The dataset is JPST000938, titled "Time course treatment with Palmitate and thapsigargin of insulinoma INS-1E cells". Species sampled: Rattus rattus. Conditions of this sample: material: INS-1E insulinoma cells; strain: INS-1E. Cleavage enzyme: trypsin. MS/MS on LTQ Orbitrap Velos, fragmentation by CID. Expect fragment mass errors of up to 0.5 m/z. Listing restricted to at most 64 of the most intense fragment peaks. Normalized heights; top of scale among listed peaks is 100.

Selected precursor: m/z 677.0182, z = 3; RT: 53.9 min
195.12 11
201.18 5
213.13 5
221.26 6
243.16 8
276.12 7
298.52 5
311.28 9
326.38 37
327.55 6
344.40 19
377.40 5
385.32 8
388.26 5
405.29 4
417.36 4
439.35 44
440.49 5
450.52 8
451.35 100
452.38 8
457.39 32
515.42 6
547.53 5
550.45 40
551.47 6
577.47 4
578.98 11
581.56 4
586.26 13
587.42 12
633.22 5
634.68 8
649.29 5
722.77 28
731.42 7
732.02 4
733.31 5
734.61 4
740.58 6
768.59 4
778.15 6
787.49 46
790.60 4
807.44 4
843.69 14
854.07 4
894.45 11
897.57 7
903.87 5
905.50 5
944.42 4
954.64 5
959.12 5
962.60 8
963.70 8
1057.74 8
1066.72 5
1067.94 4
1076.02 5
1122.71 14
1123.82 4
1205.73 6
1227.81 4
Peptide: (ac)-AETLEFNDIFQEVK(itraq8), confident
Monoisotopic mass: 2028.0358 Da; Mass error: -1.5 ppm; Bonds covered: 10 of 13; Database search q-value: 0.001; Measured neutral mass: 2028.033 Da; Order taken from the database: A1-E2, N7-D8, Q11-E12
Matched peaks: 243.16 b2; 344.40 b3; 439.35 b4-H2O; 440.49 b4-H2O 13C; 451.35 y1; 452.38 y1 13C; 457.39 b4; 550.45 y2; 551.47 y2 13C; 586.26 b5; 722.77 y9²⁺; 733.31 b6; 740.58 b12²⁺; 807.44 y4; 843.69 y11²⁺; 894.45 y12²⁺; 944.42 b8-H2O; 954.64 y5; 962.60 b8